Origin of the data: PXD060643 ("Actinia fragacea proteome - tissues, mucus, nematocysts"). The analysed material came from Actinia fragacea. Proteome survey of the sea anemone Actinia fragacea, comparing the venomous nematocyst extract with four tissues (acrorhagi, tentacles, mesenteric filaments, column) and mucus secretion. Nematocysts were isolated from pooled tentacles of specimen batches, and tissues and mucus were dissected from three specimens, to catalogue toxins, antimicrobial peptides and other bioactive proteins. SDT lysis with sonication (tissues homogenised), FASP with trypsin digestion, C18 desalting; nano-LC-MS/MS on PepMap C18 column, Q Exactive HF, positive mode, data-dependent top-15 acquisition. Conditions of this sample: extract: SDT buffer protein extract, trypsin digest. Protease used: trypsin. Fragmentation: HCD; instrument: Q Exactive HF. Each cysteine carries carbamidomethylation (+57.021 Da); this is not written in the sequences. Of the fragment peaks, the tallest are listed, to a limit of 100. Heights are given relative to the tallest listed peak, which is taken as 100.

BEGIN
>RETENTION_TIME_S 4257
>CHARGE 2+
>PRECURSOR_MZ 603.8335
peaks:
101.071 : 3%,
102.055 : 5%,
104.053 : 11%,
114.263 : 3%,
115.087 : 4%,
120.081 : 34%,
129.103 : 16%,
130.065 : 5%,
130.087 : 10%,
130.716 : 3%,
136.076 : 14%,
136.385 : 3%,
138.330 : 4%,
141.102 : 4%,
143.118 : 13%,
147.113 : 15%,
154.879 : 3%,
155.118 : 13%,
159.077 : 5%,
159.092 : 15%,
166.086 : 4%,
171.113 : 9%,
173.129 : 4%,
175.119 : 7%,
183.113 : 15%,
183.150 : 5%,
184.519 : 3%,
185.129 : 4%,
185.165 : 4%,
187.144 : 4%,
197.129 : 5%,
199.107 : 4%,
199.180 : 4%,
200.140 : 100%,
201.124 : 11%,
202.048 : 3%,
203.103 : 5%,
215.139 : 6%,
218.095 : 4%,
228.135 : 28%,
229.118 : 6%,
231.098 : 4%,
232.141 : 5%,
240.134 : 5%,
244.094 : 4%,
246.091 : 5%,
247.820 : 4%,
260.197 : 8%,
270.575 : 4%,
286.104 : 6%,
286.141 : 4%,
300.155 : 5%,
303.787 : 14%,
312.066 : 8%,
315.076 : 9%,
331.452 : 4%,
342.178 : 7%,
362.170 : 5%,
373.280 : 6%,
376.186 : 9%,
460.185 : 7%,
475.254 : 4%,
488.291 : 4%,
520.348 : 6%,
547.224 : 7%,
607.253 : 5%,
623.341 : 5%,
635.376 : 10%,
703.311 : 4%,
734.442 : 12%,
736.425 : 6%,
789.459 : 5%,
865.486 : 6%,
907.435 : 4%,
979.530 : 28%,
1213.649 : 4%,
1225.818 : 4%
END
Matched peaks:
  147.11 y1 +K
  260.20 y2 +I
  373.28 y3 +L
  520.35 y4 +F
  635.38 y5 +D
  734.44 y6 +V
  865.49 y7 +M
  979.53 y8 +N
  228.14 b2 +NI
  342.18 b3 +N
  129.10 y1-18
  130.09 y1-17
  200.14 a2
  218.10 internal NM-28
  246.09 internal NM
  362.17 internal VDF
  376.19 internal DFL
  460.19 internal NMVD
  475.25 internal VDFL
  104.05 imm(M)
  120.08 imm(F)
Peptide: NINMVDFLIK
Match probability: 99%
Matched intensity: 51%
Cleavages seen: 8 of 9
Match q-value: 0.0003
Termini: one end was not made by the enzyme